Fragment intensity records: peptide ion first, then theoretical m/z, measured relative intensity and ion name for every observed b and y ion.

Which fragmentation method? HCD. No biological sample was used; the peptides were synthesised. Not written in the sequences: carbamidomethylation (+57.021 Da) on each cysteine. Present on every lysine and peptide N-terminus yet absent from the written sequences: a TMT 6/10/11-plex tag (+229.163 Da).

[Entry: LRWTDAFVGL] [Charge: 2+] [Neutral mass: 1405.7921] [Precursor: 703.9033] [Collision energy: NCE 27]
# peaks
[609.845,999][b8²⁺]  [560.311,360][b7²⁺]  [638.356,350][b9²⁺]  [451.258,330][b5²⁺]
[1119.615,130][b7]  [189.123,100][y2]  [288.192,80][y3]  [1218.683,70][b8]
[486.777,60][b6²⁺]  [901.509,40][b5]  [972.546,40][b6]  [132.102,30][y1]
[343.254,20][b1]  [1275.705,20][b9]  [435.260,10][y4]  [499.355,10][b2]
[506.297,10][y5]
//

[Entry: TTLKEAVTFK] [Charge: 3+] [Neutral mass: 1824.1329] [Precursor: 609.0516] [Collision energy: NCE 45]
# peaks
[624.392,999][y3]  [376.276,959][y1]  [516.329,839][b5²⁺]  [551.847,729][b6²⁺]
[432.266,709][b2]  [523.344,599][y2]  [331.218,539][b1]  [545.350,470][b3]
[601.381,430][b7²⁺]  [794.497,420][y5]  [923.540,360][y6]  [723.460,340][y4]
[451.807,230][b4²⁺]  [1031.650,210][b5]  [1102.687,150][b6]  [651.905,120][b8²⁺]
[902.608,90][b4]  [697.445,70][y8²⁺]  [747.968,60][y9²⁺]
//

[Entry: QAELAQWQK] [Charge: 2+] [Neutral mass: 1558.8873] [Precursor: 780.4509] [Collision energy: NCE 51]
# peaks
[558.308,999][b3]  [358.229,989][b1]  [429.266,589][b2]  [671.393,250][b4]
[376.276,180][y1]  [742.430,90][b5]  [504.334,80][y2]  [690.414,40][y3]
[1202.673,20][y8]
//

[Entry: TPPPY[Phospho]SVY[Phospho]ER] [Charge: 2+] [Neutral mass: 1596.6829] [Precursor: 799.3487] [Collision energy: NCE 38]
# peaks
[331.218,999][b1]  [585.717,440][y8²⁺]  [634.243,210][y9²⁺]  [1267.480,200][y9]
[175.119,190][y1]  [537.191,130][y7²⁺]  [1073.374,120][y7]  [304.162,80][y2]
[547.191,60][y3]  [733.292,60][y5]  [646.260,30][y4]  [428.271,20][b2]
//

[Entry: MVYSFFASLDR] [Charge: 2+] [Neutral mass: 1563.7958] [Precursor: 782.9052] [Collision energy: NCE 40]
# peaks
[175.119,999][y1]  [361.211,719][b1]  [460.279,390][b2]  [710.374,370][b4]
[857.443,300][b5]  [623.342,240][b3]  [1105.531,130][y9]  [942.468,110][y8]
[1004.511,110][b6]  [1204.600,110][y10]  [561.299,80][y5]  [855.436,70][y7]
[490.262,60][y4]  [708.367,60][y6]  [290.146,50][y2]  [403.230,50][y3]
[1075.548,40][b7]  [1390.691,40][b10]  [1162.580,30][b8]
//

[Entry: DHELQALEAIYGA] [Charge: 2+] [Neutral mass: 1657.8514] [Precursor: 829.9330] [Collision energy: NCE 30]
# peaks
[618.825,999][b9²⁺]  [583.306,799][b8²⁺]  [462.243,490][b6²⁺]  [518.785,220][b7²⁺]
[310.140,70][y3]  [923.478,70][b6]  [675.367,60][b10²⁺]  [1236.642,60][b9]
[852.441,50][b5]  [724.383,40][b4]  [1036.562,40][b7]  [1165.605,40][b8]
[611.299,30][b3]  [1349.726,30][b10]
//

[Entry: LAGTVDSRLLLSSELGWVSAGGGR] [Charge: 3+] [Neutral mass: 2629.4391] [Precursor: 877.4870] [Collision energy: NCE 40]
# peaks
[923.003,999][y18²⁺]  [786.456,669][b6]  [343.254,440][b1]  [175.119,430][y1]
[1262.612,300][y13]  [846.422,250][y9]  [921.530,250][b16²⁺]  [836.478,240][b14²⁺]
[959.506,240][y10]  [572.361,210][b4]  [1375.696,200][y14]  [414.291,190][b2]
[1144.603,190][y23²⁺]  [504.252,180][y6]  [671.429,170][b5]  [1175.580,170][y12]
[515.298,140][b8²⁺]  [1601.865,130][y16]  [471.313,110][b3]  [603.321,110][y7]
[628.382,110][b10²⁺]  [1228.671,110][b23²⁺]  [417.220,100][y5]  [789.400,100][y8]
[873.488,100][b7]  [893.020,100][b15²⁺]  [1014.570,100][b17²⁺]  [1109.085,100][y22²⁺]
[346.183,90][y4]  [1088.548,90][y11]  [1488.781,90][y15]  [684.924,50][b11²⁺]
[728.440,50][b12²⁺]
//

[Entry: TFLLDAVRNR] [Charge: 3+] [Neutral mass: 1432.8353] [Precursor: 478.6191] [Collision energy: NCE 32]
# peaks
[308.188,999][y5²⁺]  [478.286,709][b2]  [819.481,599][b5]  [591.370,490][b3]
[630.369,110][b9²⁺]  [175.119,100][y1]  [704.454,100][b4]  [552.320,90][y9²⁺]
[331.218,60][b1]  [615.369,60][y5]  [890.518,60][b6]  [573.348,50][b8²⁺]
[289.162,40][y2]  [730.395,40][y6]  [365.701,30][y6²⁺]  [843.480,30][y7]
[422.243,20][y7²⁺]  [445.263,10][y3]  [544.331,10][y4]
//

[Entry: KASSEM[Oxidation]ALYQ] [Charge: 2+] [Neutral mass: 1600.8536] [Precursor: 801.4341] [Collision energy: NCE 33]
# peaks
[646.868,999][b8²⁺]  [590.326,959][b7²⁺]  [310.140,350][y2]  [554.807,310][b6²⁺]
[728.400,290][b9²⁺]  [147.076,220][y1]  [481.290,100][b5²⁺]  [1292.728,60][b8]
[587.428,50][b1]  [1179.644,50][b7]  [961.572,40][b5]  [1108.607,30][b6]
[423.224,20][y3]  [658.465,20][b2]  [745.497,20][b3]  [832.529,10][b4]
//

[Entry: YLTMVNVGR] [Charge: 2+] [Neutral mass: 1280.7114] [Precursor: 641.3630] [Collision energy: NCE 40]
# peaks
[175.119,999][y1]  [393.234,919][b1]  [607.365,819][b3]  [738.406,819][b4]
[506.318,430][b2]  [837.474,380][b5]  [889.492,380][y8]  [776.408,340][y7]
[951.517,310][b6]  [232.140,250][y2]  [445.252,210][y4]  [331.209,200][y3]
[675.361,190][y6]  [544.320,130][y5]  [1050.586,30][b7]
//

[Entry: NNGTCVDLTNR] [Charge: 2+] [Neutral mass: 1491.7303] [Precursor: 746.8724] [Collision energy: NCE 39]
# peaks
[503.294,999][y4]  [175.119,829][y1]  [990.451,500][b7]  [344.213,260][b1]
[776.356,230][b5]  [458.256,160][b2]  [616.325,150][b4]  [515.278,90][b3]
[717.389,90][y6]  [390.210,80][y3]  [875.424,80][b6]  [1035.489,80][y9]
[1149.532,80][y10]  [289.162,70][y2]  [618.321,70][y5]  [978.467,60][y8]
[877.420,50][y7]  [1103.535,50][b8]
//